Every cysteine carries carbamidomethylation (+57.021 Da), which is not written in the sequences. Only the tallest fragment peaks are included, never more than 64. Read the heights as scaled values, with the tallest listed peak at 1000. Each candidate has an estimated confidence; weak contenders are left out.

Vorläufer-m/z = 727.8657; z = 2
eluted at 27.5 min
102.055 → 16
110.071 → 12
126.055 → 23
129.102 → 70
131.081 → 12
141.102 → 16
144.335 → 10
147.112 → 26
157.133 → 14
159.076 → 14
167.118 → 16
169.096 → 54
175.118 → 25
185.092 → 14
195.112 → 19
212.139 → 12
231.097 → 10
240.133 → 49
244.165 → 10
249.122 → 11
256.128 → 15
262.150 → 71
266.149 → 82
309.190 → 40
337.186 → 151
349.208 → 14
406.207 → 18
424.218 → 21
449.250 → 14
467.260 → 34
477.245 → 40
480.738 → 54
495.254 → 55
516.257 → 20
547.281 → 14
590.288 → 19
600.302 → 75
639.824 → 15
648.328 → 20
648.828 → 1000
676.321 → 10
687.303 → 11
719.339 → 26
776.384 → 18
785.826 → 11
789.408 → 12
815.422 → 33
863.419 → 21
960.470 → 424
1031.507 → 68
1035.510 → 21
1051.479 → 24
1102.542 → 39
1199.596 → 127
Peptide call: SAPPAAPSGATGVESR, 99%
PTMs: none | Molecular formula: C60H99N19O23 | Monoisotopic mass: 1453.7161 Da | Error: +0.5 ppm | Share of listed intensity explained: 86% | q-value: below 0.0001 | Protein's organism: Sparus aurata | Measured neutral mass: 1453.717 Da | Residues whose order the peaks leave open: S1-A2, G9-A10, G12-E14
Interpreted peaks: 102.055 E immonium | 131.081 a2 | 141.102 internal-AP-CO | 159.076 b2 | 167.118 internal-PP-CO | 169.096 internal-AP | 175.118 y1 | 185.092 internal-PS | 195.112 internal-PP | 240.133 internal-PAA | 256.128 b3 | 262.150 y2 | 266.149 internal-APP | 337.186 internal-APPA | 406.207 b5-H2O | 424.218 b5 | 467.260 a6 | 477.245 b6-H2O | 480.738 y10^2+ | 495.254 b6 | 516.257 y11^2+ | 547.281 y5 | 600.302 y13^2+ | 639.824 y14-H2O^2+ | 648.328 y6 | 648.828 y14^2+ | 776.384 y8 | 863.419 y9 | 960.470 y10 | 1031.507 y11 | 1102.542 y12 | 1199.596 y13

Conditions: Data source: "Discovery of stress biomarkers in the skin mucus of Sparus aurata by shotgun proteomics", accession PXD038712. The sample derives from Sparus aurata. Experimental condition: material: skin mucus; treatment: hypoxia. Digestion was done with trypsin. Spectrometer: Q Exactive.